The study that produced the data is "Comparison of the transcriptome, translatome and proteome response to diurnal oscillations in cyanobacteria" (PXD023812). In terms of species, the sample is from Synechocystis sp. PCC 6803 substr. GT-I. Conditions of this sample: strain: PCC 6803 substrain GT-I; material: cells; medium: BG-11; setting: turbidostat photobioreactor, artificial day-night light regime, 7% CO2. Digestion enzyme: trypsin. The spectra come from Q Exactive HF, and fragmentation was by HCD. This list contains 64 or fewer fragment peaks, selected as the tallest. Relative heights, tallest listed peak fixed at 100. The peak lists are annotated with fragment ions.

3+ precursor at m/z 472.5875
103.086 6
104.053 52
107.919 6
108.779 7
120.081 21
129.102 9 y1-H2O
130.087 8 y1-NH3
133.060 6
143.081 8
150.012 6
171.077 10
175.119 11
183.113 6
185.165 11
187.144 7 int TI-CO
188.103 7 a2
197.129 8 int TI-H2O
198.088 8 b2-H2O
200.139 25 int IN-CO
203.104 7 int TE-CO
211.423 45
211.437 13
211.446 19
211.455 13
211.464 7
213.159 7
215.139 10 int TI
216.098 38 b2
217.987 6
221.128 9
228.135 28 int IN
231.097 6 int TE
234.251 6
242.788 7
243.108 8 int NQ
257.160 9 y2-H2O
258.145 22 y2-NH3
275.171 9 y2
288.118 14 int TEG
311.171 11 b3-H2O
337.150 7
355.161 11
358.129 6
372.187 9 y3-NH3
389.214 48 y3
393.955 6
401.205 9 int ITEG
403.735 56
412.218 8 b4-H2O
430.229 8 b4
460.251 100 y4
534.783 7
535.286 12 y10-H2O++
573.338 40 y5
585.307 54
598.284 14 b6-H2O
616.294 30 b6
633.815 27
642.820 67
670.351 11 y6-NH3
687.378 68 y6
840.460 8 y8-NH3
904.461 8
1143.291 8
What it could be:
1. NTITEGINLANQK [99%]
Mods: none
Monoisotopic mass: 1414.7416 Da
Share of listed intensity explained: 52%
Cleavages seen: 8 of 12
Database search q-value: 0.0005
Order not fixed by the main ion series: N1-T2, I3-T4, E5-G6, Q12-K13